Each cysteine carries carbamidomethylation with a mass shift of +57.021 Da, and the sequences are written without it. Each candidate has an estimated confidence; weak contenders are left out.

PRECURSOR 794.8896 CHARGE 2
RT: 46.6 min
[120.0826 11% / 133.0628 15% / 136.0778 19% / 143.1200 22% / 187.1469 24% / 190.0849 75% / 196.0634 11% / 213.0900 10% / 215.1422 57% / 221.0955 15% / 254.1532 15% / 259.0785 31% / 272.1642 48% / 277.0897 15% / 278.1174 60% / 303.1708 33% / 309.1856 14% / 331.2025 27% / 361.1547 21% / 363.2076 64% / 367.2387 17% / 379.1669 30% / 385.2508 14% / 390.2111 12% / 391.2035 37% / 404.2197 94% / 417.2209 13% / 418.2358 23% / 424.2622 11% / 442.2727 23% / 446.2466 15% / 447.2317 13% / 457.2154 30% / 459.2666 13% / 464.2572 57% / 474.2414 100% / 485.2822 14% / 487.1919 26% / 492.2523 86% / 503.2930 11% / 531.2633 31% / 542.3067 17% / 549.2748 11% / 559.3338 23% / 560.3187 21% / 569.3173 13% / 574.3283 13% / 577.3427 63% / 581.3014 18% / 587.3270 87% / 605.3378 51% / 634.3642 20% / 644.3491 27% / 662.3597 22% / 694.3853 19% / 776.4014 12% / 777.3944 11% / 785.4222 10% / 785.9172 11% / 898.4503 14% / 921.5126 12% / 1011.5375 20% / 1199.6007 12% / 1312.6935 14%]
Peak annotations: 136.0778 (immonium Y), 213.0900 (b2-CH4SO), 259.0785 (b2-H2O), 277.0897 (b2), 331.2025 (y3), 418.2358 (y4), 487.1919 (b4-H2O), 581.3014 (y5), 694.3853 (y6), 921.5126 (y8), 1199.6007 (y10), 1312.6935 (y11)
Best hit: EM(ox)LDYQVIYSPSK (good)
Chemical formula: C71H109N15O24S | Error: +9.8 ppm | Matched intensity: 13% | Cleavages seen: 7 of 12 | Order not fixed by the main ion series: E1-M2, D4-Y5, Q6-V7, P11-K13

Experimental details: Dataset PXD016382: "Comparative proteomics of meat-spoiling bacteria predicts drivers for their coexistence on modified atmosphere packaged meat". Recorded for this sample: material: bacterial cells; medium: meat simulation medium; time: exponential growth phase. Peptides were produced with trypsin as the protease. Mass spectrometer: Q Exactive HF-X. Fragmentation method: HCD.